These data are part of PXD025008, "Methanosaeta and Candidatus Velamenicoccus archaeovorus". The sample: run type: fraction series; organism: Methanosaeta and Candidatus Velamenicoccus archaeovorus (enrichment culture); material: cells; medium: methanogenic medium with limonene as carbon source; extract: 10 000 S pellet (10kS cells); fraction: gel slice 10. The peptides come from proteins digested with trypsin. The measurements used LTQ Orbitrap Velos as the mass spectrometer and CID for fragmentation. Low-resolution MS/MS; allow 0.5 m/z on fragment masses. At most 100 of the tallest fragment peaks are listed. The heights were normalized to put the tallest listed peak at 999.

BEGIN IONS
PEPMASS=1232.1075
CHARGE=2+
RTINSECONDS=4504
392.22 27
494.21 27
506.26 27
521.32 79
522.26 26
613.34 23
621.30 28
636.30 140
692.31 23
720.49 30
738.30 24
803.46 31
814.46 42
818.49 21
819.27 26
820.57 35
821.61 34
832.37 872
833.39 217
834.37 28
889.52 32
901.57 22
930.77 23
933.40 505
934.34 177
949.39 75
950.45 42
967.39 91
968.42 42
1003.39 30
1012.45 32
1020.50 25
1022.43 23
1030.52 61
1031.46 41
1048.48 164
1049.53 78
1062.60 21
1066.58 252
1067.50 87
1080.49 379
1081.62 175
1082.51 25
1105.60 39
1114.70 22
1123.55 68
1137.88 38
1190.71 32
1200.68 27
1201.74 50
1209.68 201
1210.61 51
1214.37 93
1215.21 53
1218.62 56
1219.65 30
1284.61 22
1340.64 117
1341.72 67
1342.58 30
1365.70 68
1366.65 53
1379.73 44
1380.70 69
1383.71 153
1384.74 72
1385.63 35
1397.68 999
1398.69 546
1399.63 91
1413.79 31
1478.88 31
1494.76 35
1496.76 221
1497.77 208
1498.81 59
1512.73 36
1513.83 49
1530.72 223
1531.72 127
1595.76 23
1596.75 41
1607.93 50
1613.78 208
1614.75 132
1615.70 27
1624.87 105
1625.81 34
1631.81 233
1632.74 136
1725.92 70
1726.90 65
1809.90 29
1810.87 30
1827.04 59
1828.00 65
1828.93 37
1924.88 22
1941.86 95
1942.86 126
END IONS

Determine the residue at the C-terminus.
K (lysine).

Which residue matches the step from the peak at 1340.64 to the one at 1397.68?
Taking the difference yields 57.04, in agreement with glycine (G), residue mass 57.02.

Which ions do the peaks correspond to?
| m/z | ion |
|---|---|
| 392.22 | y4 |
| 521.32 | y5 +E |
| 636.30 | y6 +D |
| 832.37 | y8 +PV |
| 933.40 | y9 +T |
| 1080.49 | y10 +F |
| 1340.64 | y12 +LF |
| 1397.68 | y13 +G |
| 1496.76 | y14 +V |
| 1624.87 | y15 +Q |
| 1725.92 | y16 +T |
| 1827.04 | y17 +T |
| 1941.86 | y18 +D |
| 522.26 | b5 |
| 738.30 | b7 +DT |
| 967.39 | b9 +TQ |
| 1066.58 | b10 +V |
| 1123.55 | b11 +G |
| 1383.71 | b13 +LF |
| 1530.72 | b14 +F |
| 1631.81 | b15 +T |
| 1942.86 | b18 +PVD |
| 814.46 | y8-H2O |
| 1379.73 | y13-H2O |
| 1380.70 | y13-NH3 |
| 949.39 | b9-H2O |
| 1048.48 | b10-H2O |
| 1105.60 | b11-H2O |
| 1218.62 | b12-H2O |
| 1365.70 | b13-H2O |
| 1512.73 | b14-H2O |
| 1613.78 | b15-H2O |
| 494.21 | a5 |
| 833.39 | y8+i |
| 934.34 | y9+i |
| 968.42 | b9+i |
| 1067.50 | b10+i |
| 1081.62 | y10+i |
| 1341.72 | y12+i |
| 1384.74 | b13+i |
| 1398.69 | y13+i |
| 1497.77 | y14+i |
| 1531.72 | b14+i |
| 1625.81 | y15+i |
| 1632.74 | b15+i |
| 1726.90 | y16+i |

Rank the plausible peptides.
FAGFVDTTQVGLFFTPVDEGSTK, probability 99%

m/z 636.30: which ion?
m/z 636.30 represents y6, namely the last 6 residues (DEGSTK), charge 1+.